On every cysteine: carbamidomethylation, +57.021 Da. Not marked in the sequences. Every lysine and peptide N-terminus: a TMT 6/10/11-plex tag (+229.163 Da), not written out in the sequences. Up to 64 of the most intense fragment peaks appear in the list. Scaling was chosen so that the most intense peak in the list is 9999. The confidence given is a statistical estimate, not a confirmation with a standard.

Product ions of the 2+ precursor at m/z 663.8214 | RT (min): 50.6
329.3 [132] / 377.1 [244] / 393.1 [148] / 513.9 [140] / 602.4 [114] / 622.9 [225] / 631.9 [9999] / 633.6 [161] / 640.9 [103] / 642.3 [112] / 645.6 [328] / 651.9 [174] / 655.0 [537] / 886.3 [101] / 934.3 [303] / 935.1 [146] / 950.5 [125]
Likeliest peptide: GLNSSM[Oxidation]DMAR (0.35); or GLNSSMDM[Oxidation]AR (0.25)
Neutral mass: 1325.628 Da
Annotation under the best match:
329.3 [132] n/a / 377.1 [244] y3+ / 393.1 [148] n/a / 513.9 [140] n/a / 602.4 [114] n/a / 622.9 [225] n/a / 631.9 [9999] n/a / 633.6 [161] n/a / 640.9 [103] n/a / 642.3 [112] n/a / 645.6 [328] n/a / 651.9 [174] n/a / 655.0 [537] prec-H2O++ / 886.3 [101] n/a / 934.3 [303] n/a / 935.1 [146] n/a / 950.5 [125] n/a

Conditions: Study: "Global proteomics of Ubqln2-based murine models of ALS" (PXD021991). The study's record names Homo sapiens and Mus musculus. Conditions of this sample: material: hippocampus; tmt channels: Ubqln2 knockout and wild type littermates mixed; method: TMT10-plex SPS-MS3, Orbitrap Fusion; fraction: 3. The protein sample was treated with trypsin for digestion. The spectra were recorded with CID fragmentation. Fragment masses are of low resolution, good to about 0.5 m/z.